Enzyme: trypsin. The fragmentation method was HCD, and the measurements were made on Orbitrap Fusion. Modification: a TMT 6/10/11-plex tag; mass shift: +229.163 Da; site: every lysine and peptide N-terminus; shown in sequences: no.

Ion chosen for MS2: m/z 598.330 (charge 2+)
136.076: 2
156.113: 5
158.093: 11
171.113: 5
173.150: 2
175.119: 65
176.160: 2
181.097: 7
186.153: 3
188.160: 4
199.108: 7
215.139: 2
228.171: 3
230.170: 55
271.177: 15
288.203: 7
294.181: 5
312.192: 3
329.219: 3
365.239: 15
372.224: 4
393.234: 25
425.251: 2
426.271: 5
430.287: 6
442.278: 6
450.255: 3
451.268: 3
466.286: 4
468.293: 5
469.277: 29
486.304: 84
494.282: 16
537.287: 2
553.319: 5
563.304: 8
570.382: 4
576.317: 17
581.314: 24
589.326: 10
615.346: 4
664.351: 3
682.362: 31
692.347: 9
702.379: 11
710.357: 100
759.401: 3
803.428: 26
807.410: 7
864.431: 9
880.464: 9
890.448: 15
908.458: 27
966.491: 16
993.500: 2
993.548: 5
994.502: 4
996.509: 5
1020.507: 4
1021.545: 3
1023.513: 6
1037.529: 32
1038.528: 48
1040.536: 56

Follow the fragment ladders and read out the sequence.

Precursor (2+) at m/z 598.330: neutral mass 1194.645 Da.

The y series goes from the C-terminus, and its starting value is water plus a proton (19.018):
y1 175.119: +156.101 = R
y2 288.203: +113.084 = L/I
y4 486.304: +198.101 = a gap (could be P + T, in either order)
y5 615.346: +129.042 = E
y6 702.379: +87.033 = S
y7 803.428: +101.049 = T
From the final y ion to the full peptide (MH+): 392.22 = Y with the terminal +229.16

b series from the N-terminal end, starting value H+ (1.007):
b1 393.234: +392.227 = Y with the terminal +229.16
b2 494.282: +101.048 = T
b3 581.314: +87.032 = S
b4 710.357: +129.043 = E
b5 807.410: +97.053 = P
b6 908.458: +101.048 = T
b7 1021.545: +113.087 = L/I
Difference between MH+ less water and the last b ion: 156.10 = R

Match = YTSEPTLR, mass (calc.) = 1194.645 Da. Caveat: nothing in these steps tells L from I.

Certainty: near certain
Assigned peaks: immonium Y (136.076); y_1-17 (158.093); internal-PT-28 (171.113); y_1 (175.119); internal-PT-18 (181.097); internal-PT (199.108); internal-TL (215.139); cleaved tag (230.170); y_2-17 (271.177); y_2 (288.203); internal-PTL-18 (294.181); internal-PTL (312.192); a_1 (365.239); y_3-17 (372.224); b_1 (393.234); a_2 (466.286); y_4-18 (468.293); y_4-17 (469.277); y_4 (486.304); b_2 (494.282); a_3 (553.319); b_3-18 (563.304); b_3 (581.314); parent-18(2+) (589.326); y_5 (615.346); a_4 (682.362); b_4-18 (692.347); y_6 (702.379); b_4 (710.357); y_7 (803.428); b_5 (807.410); a_6 (880.464); b_6-18 (890.448); b_6 (908.458); a_7 (993.548); b_7 (1021.545)